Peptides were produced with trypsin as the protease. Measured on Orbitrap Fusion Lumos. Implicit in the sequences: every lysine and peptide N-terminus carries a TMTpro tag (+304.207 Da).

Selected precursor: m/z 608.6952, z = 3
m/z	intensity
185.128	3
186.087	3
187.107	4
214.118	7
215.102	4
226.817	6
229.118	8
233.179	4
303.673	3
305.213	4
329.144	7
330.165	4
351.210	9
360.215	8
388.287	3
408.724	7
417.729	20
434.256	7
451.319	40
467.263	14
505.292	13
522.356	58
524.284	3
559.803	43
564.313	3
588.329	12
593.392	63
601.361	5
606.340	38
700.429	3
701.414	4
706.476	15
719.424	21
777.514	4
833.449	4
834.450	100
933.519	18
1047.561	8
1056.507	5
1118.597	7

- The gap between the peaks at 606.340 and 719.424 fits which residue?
  The step is 113.084; leucine or isoleucine (L/I) has residue mass 113.084 and matches it.

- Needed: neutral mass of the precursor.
  Computed: 1823.064 Da. Method: (m/z − 1.00728) × 3.

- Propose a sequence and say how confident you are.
  EATIDVNALAAK
Reliability: confident, 99%
Could also be: nothing close

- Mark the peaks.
  * 834.450 = b5
* 593.392 = y3
* 522.356 = y2
* 451.319 = y1
* 606.340 = b3
* 719.424 = b4
* 933.519 = b6
* 706.476 = y4
* 505.292 = b2
* 588.329 = b3-H2O
* 229.118 = internal-ID
* 1047.561 = b7
* 434.256 = b1
* 329.144 = internal-DVN
* 214.118 = internal-VN
* 1118.597 = b8
* 601.361 = y9-NH3++
* 187.107 = internal-DV-CO
* 305.213 = whole tag
* 701.414 = b4-H2O
* 777.514 = y5
* 215.102 = internal-DV
* 330.165 = internal-TID
* 186.087 = internal-NA
* 185.128 = internal-AL

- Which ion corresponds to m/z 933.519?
  The signal at m/z 933.519 corresponds to b6, namely the first 6 residues (EATIDV), charge 1+.

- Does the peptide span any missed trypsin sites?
  Missed cleavages: none.

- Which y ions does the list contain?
  y1, y2, y3, y4 and y5.